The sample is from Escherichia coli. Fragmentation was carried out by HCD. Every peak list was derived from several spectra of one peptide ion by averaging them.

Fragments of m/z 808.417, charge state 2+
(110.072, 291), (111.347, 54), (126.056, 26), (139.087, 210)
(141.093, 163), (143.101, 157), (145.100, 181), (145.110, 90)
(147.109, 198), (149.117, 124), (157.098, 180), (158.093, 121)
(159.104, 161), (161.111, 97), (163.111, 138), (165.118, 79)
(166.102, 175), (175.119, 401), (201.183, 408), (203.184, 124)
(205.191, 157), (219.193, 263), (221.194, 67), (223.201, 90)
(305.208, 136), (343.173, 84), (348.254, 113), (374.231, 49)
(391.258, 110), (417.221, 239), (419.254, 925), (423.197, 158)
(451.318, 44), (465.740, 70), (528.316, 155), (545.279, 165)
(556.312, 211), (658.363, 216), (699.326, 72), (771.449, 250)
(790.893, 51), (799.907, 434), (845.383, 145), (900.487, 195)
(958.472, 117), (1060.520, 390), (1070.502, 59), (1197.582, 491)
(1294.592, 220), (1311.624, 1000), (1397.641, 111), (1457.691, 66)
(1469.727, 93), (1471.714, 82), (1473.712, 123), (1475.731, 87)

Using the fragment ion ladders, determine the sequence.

Neutral precursor mass: 1614.819 Da, from m/z 808.417 at charge 2+.

From the C-terminus, the y series, with water plus one proton (19.018) as its origin:
y1 175.119: +156.101 = R
y ion 417.221: +242.102 = a mass that would fit N + Q
y ion 545.279: +128.058 = Q
y ion 658.363: +113.084 = L/I
y ion 771.449: +113.086 = L/I
y ion 900.487: +129.038 = E
y ion 1060.520: +160.033 = a mass that would fit C + G
y ion 1197.582: +137.062 = H
Interval from the last y ion to the full peptide (MH+): 418.24 = N with the terminal +304.21

b series read N-terminus first; origin at a proton (1.007):
b1 419.254: +418.247 = N with the terminal +304.21
b2 556.312: +137.058 = H
b4 845.383: +289.071 = a mass that would fit C + W
b5 958.472: +113.089 = L/I

So far the sequence reads (itraq8)-NH[160.033]ELLQ[242.102]R, with masses in place of the unread parts. L = Leu or Ile.

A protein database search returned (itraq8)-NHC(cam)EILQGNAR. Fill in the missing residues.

160.033 Da is C(cam), whose residues add up to 160.031.
242.102 Da is GNA, whose residues add up to 242.102.
The peptide's calculated mass is 1614.820 Da.

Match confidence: 99%
Assignments: y1+ 175.12; y4+ 417.22; y5+ 545.28; y6+ 658.36; y7+ 771.45; y8+ 900.49; y9+ 1060.52; y10+ 1197.58; b1+ 419.25; b2+ 556.31; b4+ 845.38; b5+ 958.47; y1-NH3+ 158.09; y3-NH3+ 343.17; b3-NH3+ 699.33; a1+ 391.26; a2+ 528.32; parent-NH3++ 799.91; imm(H) 110.07; intact tag 305.21